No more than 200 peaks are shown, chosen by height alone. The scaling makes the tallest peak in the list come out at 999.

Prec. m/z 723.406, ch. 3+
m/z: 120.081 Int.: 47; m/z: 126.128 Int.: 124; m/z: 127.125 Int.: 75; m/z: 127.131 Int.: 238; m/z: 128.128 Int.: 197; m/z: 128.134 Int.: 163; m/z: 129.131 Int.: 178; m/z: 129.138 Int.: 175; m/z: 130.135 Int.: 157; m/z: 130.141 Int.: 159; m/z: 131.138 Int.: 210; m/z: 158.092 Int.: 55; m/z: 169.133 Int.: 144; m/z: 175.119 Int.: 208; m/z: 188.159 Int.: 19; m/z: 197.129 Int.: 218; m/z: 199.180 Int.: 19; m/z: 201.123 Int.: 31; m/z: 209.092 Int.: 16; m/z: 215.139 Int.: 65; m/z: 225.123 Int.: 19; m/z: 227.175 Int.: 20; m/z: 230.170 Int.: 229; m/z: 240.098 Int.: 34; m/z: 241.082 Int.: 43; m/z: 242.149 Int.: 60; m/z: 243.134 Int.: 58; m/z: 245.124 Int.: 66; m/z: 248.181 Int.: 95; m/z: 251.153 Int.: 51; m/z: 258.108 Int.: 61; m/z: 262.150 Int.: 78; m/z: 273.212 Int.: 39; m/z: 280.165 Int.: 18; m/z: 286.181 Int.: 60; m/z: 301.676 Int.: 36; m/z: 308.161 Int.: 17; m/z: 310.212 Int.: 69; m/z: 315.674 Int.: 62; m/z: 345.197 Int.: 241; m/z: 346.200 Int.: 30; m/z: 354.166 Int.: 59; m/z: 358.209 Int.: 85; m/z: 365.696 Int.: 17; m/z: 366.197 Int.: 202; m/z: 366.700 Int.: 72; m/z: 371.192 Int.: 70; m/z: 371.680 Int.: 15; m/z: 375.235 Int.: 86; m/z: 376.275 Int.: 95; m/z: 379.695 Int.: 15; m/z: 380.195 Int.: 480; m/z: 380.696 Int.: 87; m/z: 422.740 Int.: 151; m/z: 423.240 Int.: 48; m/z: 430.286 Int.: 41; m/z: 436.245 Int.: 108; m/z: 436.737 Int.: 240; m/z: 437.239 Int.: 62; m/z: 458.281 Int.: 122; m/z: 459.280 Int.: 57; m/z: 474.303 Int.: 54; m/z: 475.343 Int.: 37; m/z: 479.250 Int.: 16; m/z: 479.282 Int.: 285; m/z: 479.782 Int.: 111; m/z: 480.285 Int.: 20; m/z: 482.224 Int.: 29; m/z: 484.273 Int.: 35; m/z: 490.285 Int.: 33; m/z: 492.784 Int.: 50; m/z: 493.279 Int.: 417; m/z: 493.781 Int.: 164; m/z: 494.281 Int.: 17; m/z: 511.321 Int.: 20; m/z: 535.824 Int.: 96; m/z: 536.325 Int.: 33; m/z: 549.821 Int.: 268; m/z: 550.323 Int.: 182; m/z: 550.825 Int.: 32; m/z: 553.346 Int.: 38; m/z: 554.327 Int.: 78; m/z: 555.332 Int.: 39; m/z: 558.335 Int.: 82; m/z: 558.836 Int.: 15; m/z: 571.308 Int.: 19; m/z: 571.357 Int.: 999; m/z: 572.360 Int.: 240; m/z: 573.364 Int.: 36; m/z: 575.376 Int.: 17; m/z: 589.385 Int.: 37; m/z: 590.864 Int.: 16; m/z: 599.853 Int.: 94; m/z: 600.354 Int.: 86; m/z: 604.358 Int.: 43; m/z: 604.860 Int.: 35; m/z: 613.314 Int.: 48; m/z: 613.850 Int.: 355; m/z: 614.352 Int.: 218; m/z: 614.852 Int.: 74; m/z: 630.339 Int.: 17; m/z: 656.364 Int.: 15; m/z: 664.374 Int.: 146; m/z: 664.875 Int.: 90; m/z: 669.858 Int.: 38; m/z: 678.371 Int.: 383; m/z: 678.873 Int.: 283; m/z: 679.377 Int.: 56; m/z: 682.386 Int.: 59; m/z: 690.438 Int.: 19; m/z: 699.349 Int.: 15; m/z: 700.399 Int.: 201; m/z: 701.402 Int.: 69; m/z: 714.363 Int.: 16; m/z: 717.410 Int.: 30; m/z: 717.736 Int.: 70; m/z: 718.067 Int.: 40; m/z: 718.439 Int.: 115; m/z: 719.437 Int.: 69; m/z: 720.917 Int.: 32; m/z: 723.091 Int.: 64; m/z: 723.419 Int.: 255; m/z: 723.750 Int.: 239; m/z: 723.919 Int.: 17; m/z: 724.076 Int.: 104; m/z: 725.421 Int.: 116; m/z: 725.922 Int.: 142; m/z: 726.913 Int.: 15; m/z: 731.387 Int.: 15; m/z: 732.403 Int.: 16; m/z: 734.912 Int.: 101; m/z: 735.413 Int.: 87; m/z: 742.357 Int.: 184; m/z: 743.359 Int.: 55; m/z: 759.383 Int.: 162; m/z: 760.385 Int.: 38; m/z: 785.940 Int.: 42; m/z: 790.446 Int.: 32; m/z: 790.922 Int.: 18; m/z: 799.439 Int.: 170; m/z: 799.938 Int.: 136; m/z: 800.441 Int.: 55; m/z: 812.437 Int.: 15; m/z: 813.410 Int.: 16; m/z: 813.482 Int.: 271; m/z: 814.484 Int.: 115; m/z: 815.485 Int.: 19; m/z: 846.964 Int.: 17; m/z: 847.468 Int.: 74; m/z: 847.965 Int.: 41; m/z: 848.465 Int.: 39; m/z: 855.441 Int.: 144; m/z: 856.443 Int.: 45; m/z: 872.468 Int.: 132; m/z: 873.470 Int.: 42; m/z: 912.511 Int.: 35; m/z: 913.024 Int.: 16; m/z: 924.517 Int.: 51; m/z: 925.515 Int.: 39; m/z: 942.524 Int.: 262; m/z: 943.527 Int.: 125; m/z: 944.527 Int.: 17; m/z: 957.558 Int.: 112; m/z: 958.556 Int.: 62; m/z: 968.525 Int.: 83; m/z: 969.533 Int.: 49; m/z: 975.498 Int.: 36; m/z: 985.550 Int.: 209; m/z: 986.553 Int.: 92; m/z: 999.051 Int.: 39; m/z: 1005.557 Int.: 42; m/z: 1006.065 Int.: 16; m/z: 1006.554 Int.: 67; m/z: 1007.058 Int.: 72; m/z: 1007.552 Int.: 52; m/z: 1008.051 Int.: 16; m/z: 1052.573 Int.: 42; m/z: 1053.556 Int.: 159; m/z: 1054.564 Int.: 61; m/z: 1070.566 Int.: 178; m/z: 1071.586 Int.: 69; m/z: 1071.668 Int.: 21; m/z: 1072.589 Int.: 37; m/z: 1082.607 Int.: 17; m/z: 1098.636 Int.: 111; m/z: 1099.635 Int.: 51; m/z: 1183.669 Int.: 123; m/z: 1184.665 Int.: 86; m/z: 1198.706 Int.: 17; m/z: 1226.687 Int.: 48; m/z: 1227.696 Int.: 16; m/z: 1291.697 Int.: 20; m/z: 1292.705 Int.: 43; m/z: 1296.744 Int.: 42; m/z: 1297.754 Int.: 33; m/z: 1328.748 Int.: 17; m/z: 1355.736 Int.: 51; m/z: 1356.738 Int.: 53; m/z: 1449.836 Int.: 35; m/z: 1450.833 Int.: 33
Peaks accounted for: reporter 126.128; reporter 127.125; reporter 127.131; reporter 128.128; reporter 128.134; reporter 129.131; reporter 129.138; reporter 130.135; reporter 130.141; reporter 131.138; y1-NH3 158.092; int. PV-CO 169.133; y1 175.119; int. PV 197.129; int. IL-CO 199.180; int. IS 201.123; int. EI-CO 215.139; int. EI-H2O 225.123; int. IL 227.175; tag ion 230.170; int. QE-H2O 240.098; b2-H2O^2 242.149; int. EI 243.134; y2-NH3 245.124; b2^2 251.153; int. QE 258.108; y2 262.150; y5^2 286.181; int. PVI 310.212; b3^2 315.674; b1 345.197; b1+i 346.200; y3-NH3 358.209; b4-H2O^2 371.192; b4-NH3^2 371.680; y3 375.235; b4^2 380.195; b4^2+i 380.696; b5^2 436.737; b5^2+i 437.239; y4 474.303; b2-NH3 484.273; b6^2 493.279; b6^2+i 493.781; b6^2+2i 494.281; b7^2 549.821; b7^2+i 550.323; b7^2+2i 550.825; y5-H2O 553.346; y5-NH3 554.327; y5-NH3+i 555.332; y5 571.357; y5+i 572.360; y5+2i 573.364; b3-NH3 613.314; b8^2 613.850; b8^2+i 614.352; b8^2+2i 614.852; b3 630.339; b9-NH3^2 669.858; b9^2 678.371; b9^2+i 678.873; b9^2+2i 679.377; y6-H2O 682.386; y6 700.399; y6+i 701.402; parent-H2O^3 717.410; parent-NH3^3 717.736; parent-NH3^3+i 718.067; a4 731.387; b10^2 734.912; b10^2+i 735.413; b4-NH3 742.357; b4-NH3+i 743.359; b4 759.383; b4+i 760.385; b11-NH3^2 790.922; b11^2 799.439; b11^2+i 799.938; b11^2+2i 800.441; y7 813.482; y7+i 814.484; y7+2i 815.485; b5-NH3 855.441; b5-NH3+i 856.443; b5 872.468; b5+i 873.470; y15^2 912.511; y8-H2O 924.517; y8-H2O+i 925.515; y8 942.524; y8+i 943.527; y8+2i 944.527; a6 957.558; a6+i 958.556; b6-NH3 968.525; b6-NH3+i 969.533; b6 985.550; b6+i 986.553; y9-H2O 1052.573; y9-NH3 1053.556; y9-NH3+i 1054.564; b7 1098.636; b7+i 1099.635; y10 1183.669; y10+i 1184.665; a8 1198.706; b8 1226.687; b8+i 1227.696; y11 1296.744; y11+i 1297.754; b9 1355.736; b9+i 1356.738
Putative peptide: (tmt)-DREEILLQELEPVISR - 0.99
Modifications: a TMT 6/10/11-plex tag on the N-terminus
Chemical formula: C92[13C]4H163N24[15N]O31
Calculated mass: 2167.2051 Da
Share of listed intensity explained: 72%
Cleavages seen: 15 of 15
Source protein: Torsin-2A (TOR2A, Q5JU69)
Protein's organism: Homo sapiens

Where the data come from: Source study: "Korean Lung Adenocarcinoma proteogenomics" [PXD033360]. The sample under study is from Homo sapiens. The sample: material: lung tissue; clinical group: never-smoker lung adenocarcinoma without EGFR or ALK alteration; extract: tryptic peptides, high-pH reversed-phase fraction, global proteome; fraction: 17. Protein cleavage by trypsin. The mass spectrometer used was Q Exactive, with HCD as the fragmentation method.